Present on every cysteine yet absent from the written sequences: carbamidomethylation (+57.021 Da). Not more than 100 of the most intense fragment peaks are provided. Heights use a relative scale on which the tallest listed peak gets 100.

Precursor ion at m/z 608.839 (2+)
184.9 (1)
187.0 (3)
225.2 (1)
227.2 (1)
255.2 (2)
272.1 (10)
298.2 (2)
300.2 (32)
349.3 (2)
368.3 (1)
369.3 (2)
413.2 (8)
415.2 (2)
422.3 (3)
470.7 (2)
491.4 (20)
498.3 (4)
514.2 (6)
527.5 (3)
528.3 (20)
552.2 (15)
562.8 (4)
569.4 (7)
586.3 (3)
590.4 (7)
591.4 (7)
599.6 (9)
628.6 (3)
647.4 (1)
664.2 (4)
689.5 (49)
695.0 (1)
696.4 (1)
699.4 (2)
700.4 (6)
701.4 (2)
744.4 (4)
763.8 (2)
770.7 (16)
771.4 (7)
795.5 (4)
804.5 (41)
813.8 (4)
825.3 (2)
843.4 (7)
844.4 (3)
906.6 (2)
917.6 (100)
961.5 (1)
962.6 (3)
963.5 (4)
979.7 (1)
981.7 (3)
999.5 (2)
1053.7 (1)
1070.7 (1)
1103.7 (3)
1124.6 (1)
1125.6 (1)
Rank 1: IWLDPGIGFAK (99%)
Mods: none
Elemental formula: C60H89N13O14
Peak identities: 272.1 (a2); 300.2 (b2); 413.2 (b3); 422.3 (y4); 528.3 (b4); 552.2 (y10 2+); 599.6 (precursor-H2O 2+); 689.5 (y7); 795.5 (b7); 804.5 (y8); 917.6 (y9); 981.7 (b9-H2O); 999.5 (b9); 1103.7 (y10)

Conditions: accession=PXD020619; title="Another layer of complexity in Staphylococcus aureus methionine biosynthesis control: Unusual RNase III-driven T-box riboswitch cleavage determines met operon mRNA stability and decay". The biological material was derived from Staphylococcus aureus subsp. aureus str. Newman. Experimental condition: strain: Newman; material: cells; medium: chemically defined medium without methionine; treatment: methionine addition after methionine deprivation; dose: 10 mM methionine. The proteins were cleaved with trypsin. Fragments were measured at unit resolution, so match them within 0.5 m/z.